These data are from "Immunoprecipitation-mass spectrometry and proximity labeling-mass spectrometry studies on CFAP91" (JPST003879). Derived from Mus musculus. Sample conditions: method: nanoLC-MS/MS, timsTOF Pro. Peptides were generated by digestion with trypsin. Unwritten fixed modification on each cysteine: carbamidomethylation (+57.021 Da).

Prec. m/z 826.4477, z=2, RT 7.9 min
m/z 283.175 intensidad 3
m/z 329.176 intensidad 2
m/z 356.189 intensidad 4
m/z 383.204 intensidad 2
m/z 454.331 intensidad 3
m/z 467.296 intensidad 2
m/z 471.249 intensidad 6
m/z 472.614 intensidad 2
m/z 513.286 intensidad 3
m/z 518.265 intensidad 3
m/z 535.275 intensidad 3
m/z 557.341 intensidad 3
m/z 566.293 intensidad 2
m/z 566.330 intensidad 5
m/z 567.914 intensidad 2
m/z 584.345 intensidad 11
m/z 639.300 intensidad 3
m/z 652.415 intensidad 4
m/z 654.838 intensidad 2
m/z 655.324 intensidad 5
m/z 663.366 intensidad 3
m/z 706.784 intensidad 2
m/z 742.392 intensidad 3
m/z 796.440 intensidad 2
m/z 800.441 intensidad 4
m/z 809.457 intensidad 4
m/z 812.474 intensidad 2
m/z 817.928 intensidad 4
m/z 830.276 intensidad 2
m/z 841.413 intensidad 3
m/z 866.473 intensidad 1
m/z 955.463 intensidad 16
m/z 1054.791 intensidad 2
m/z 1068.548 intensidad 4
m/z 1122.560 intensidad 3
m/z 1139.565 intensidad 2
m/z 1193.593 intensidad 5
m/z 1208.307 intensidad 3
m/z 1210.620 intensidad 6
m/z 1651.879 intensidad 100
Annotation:
y4	518.265
y5 +H	655.324
y7 +SV	841.413
y8 +N	955.463
y9 +I	1068.548
y11 +AA	1210.620
b4	329.176
y10-NH3	1122.560
y11-NH3	1193.593
b7-H2O	566.330
p-NH3(2+)	817.928
p	1651.879
Sequence: LGGTIAAINSVHQNTR
Match confidence: 0.90
Alternative assignments: none
Formula: C69H118N24O23 | Theoretical neutral mass: 1650.8802 Da | Precursor error: +0.4 ppm | Matched intensity: 65% | Backbone bonds with an ion: 7 of 15 | Protein match: Glycosyltransferase 8 domain-containing protein 1 (Glt8d1, Q6NSU3) | Residues: 77-92 | Species: Mus musculus | Measured neutral mass: 1650.881 Da | Stretches of unproven order: L1-T4, S10-V11, Q13-R16